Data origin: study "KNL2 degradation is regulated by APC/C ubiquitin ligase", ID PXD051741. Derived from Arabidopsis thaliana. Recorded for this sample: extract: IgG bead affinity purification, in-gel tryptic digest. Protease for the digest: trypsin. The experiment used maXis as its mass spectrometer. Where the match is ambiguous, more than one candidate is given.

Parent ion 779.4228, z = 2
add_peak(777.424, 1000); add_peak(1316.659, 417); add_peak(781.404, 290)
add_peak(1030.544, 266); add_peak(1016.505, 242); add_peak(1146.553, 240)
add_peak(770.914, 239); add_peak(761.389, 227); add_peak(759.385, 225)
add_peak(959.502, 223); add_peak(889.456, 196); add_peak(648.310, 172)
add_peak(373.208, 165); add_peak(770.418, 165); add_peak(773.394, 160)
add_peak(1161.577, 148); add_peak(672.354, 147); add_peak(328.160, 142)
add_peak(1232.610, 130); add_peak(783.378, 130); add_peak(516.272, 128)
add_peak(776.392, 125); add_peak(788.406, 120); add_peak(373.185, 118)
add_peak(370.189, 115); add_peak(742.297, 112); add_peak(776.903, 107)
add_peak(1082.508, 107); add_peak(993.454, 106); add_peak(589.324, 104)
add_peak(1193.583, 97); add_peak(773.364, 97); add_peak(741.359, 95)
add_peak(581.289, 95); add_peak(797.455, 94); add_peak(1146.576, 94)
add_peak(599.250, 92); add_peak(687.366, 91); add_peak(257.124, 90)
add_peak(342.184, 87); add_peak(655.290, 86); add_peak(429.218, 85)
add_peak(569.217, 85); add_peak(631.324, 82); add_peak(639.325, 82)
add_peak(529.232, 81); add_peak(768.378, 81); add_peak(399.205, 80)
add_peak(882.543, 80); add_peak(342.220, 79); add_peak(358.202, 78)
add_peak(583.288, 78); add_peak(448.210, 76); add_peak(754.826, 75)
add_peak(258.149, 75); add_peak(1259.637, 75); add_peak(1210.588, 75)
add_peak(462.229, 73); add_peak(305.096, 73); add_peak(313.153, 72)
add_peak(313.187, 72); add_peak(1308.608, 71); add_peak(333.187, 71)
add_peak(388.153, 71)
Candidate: KLGIEQQLWEASR
Confidence: 99%
Modifications: none
Chemical formula: C69H112N20O21
Monoisotopic mass: 1556.8311 Da
Explained intensity: 22%
Backbone bonds with an ion: 8 of 12
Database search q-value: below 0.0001
Stretches of unproven order: K1-L2, E5-Q6, A11-R13
Peak labels:
  333.19 y3
  462.23 y4
  648.31 y5
  761.39 y6
  889.46 y7
  1146.55 y9
  1259.64 y10
  1316.66 y11
  797.46 b7
  770.42 prec-H2O^2
  770.91 prec-NH3^2